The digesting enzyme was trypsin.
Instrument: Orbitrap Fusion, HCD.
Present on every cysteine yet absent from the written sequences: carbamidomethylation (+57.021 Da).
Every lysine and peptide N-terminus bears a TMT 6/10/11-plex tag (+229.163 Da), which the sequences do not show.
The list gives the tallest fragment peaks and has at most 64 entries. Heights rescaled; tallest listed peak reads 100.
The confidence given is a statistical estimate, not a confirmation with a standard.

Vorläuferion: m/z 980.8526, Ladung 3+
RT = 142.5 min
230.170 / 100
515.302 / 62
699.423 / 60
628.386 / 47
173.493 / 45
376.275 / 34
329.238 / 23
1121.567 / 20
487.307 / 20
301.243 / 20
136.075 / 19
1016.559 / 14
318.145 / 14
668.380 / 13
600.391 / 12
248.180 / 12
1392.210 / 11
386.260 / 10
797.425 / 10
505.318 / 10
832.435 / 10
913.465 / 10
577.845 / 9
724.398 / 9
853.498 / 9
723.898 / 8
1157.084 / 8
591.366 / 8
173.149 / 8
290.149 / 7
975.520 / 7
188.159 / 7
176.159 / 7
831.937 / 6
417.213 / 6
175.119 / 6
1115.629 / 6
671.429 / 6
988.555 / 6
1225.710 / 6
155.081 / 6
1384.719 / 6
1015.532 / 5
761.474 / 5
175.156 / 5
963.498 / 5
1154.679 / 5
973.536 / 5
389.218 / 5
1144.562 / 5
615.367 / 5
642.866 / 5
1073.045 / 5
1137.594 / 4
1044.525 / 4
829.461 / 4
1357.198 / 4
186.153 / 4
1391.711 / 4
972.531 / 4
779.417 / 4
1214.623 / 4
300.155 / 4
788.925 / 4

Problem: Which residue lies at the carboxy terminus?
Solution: It is lysine (K).

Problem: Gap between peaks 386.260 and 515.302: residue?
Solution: Here the gap is 129.042, a match for glutamate (E) with its residue mass of 129.043.

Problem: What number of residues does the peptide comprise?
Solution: 19 amino acid residues.

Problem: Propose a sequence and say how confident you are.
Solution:
1. VGEIAPGYVYSEYEKEYEK: 99%

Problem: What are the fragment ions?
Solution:
* 136.075 = imm. Y
* 155.081 = internal PG
* 230.170 = tag ion
* 300.155 = internal GEI
* 301.243 = a1
* 318.145 = internal PGY
* 329.238 = b1
* 376.275 = y1
* 386.260 = b2
* 417.213 = internal PGYV
* 487.307 = a3
* 505.318 = y2
* 515.302 = b3
* 577.845 = y5++
* 600.391 = a4
* 628.386 = b4
* 668.380 = y3
* 671.429 = a5
* 699.423 = b5
* 723.898 = y7++
* 724.398 = y7++ isotope
* 779.417 = y4-H2O
* 797.425 = y4
* 831.937 = y9++
* 832.435 = y9++ isotope
* 853.498 = b7
* 913.465 = y10++
* 1016.559 = b8
* 1044.525 = y12++
* 1073.045 = y13++
* 1115.629 = b9
* 1121.567 = y14++
* 1154.679 = y5
* 1157.084 = y15++

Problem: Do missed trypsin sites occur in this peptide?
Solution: The enzyme failed to cut after K15, giving a count of 1.

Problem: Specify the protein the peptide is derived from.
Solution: Titin (A0A8D0P1X1), residues 1157 to 1175 (other genes whose proteins hold it: 31).

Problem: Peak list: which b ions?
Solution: b1, b2, b3, b4, b5, b7, b8 and b9.